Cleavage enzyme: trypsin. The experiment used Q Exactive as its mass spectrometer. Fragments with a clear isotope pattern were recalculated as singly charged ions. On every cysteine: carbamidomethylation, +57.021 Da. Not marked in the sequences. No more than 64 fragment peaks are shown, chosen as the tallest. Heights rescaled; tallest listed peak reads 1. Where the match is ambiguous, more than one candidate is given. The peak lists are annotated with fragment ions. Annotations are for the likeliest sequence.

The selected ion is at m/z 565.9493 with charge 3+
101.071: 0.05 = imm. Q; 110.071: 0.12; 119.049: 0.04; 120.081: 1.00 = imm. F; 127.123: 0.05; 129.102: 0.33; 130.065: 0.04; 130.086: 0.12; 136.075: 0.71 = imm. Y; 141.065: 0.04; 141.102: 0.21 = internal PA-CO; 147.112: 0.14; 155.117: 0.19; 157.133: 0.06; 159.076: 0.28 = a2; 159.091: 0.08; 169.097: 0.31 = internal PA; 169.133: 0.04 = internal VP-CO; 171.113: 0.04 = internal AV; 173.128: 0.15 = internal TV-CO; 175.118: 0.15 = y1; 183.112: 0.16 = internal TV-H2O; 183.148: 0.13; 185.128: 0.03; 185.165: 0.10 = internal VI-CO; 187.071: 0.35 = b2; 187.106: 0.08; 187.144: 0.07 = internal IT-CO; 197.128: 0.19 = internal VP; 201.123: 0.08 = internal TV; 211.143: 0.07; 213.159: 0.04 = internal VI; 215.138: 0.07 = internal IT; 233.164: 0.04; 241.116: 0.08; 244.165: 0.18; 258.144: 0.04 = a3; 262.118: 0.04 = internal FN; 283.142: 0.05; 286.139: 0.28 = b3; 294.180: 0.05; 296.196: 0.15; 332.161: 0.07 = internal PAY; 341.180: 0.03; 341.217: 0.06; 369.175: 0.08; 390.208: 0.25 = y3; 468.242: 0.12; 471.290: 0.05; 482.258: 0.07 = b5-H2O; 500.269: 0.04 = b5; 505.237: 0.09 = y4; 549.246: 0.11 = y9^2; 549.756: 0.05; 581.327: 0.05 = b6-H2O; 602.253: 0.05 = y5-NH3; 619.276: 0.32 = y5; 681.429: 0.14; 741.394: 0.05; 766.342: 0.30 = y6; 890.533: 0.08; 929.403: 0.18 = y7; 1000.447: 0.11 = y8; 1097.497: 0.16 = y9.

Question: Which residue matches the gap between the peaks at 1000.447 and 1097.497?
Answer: The gap is 97.050, which matches proline (P), residue mass 97.053.

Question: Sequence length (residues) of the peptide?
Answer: 15 residues long.

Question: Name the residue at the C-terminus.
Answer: Arginine, R.

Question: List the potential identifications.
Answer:
1. DAVITVPAYFNDSQR	99%

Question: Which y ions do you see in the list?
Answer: y1, y3, y4, y5, y6, y7, y8 and y9.